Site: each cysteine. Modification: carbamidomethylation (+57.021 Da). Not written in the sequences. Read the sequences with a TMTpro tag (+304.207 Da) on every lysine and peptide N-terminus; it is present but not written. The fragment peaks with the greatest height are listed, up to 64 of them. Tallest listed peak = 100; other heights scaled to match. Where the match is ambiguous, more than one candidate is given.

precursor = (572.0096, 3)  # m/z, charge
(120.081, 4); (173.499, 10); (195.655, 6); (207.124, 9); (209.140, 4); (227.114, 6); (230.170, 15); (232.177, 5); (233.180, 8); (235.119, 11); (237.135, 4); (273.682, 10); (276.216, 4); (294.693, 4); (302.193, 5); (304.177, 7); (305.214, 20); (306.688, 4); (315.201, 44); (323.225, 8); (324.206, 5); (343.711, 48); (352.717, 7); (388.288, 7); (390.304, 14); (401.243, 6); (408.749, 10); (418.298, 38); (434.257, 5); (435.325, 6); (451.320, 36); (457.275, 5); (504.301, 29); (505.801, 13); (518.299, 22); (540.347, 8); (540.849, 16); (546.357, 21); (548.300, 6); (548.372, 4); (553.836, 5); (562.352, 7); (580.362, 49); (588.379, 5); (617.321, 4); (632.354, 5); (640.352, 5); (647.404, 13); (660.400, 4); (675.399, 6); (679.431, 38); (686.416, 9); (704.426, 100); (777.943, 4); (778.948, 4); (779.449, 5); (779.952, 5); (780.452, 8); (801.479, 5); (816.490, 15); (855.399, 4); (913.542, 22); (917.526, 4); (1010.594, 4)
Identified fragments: int(PH-CO) 207.124 | int(HV-CO) 209.140 | int(PH) 235.119 | int(HV) 237.135 | tag ion 305.214 | a1 390.304 | y4 2+ 408.749 | b1 418.298 | y1 451.320 | y5 2+ 457.275 | y6 2+ 505.801 | b7 2+ 518.299 | b2 546.357 | y2-H2O 562.352 | y2 580.362 | b9 2+ 632.354 | y9-NH3 2+ 640.352 | b3 647.404 | y3 679.431 | b4-H2O 686.416 | b4 704.426 | b5 801.479 | y4 816.490 | y5 913.542 | y6 1010.594
Best candidate: IQTGPPHVEK
Estimated confidence: high
Elemental formula: C65[13C]14H130N16[15N]4O21
Precursor error: -0.0 ppm
Bond coverage: 9 of 9
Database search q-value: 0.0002
From protein: 5-oxoprolinase (Oplah, P97608)
Organism: Rattus norvegicus
Precursor neutral mass: 1713.007 Da
Stretches of unproven order: none

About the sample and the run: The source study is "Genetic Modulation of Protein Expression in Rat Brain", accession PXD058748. Source organism: Rattus norvegicus. Sample conditions: material: whole brain. Digestion enzyme: trypsin. Instrument used: Orbitrap Fusion. Fragmentation used: HCD.